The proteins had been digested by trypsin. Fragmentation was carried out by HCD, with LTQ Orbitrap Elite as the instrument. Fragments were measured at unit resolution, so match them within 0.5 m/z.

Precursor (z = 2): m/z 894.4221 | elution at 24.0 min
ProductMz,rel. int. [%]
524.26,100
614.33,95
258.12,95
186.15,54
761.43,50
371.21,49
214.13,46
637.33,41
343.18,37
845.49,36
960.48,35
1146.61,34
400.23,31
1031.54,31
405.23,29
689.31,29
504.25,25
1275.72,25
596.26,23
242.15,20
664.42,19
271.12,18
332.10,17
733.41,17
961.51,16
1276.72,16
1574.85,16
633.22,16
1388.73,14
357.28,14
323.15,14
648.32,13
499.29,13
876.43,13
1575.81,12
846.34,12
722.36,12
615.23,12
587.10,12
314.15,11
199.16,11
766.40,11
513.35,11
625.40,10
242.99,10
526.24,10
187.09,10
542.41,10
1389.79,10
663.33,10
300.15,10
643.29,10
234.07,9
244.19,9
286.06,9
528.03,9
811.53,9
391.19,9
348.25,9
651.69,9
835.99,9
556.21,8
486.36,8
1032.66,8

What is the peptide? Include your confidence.
NVGEIEDADGVGQVGNSK
Conf.: very strong

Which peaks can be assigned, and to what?
mz,ion
614.33,a6 or y6-18
186.15,a2
214.13,b2
845.49,y9
960.48,y10
1146.61,y12
400.23,b4
1031.54,y11
405.23,y4
689.31,y7
504.25,y5
1275.72,y13
271.12,b3
961.51,y10 13C
1276.72,y13 13C
1574.85,y16
1388.73,y14
1575.81,y16 13C
846.34,y9 13C
513.35,b5
625.40,b6-17
1389.79,y14 13C
234.07,y2
348.25,y3
486.36,y5-18
1032.66,y11 13C

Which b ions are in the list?
b2, b3, b4 and b5.

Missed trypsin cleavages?
No missed sites.

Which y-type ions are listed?
y2, y3, y4, y5, y7, y9, y10, y11, y12, y13, y14 and y16.

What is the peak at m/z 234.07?
The ion y2 gives the peak at m/z 234.07; it corresponds to the last 2 residues (SK), charge 1+.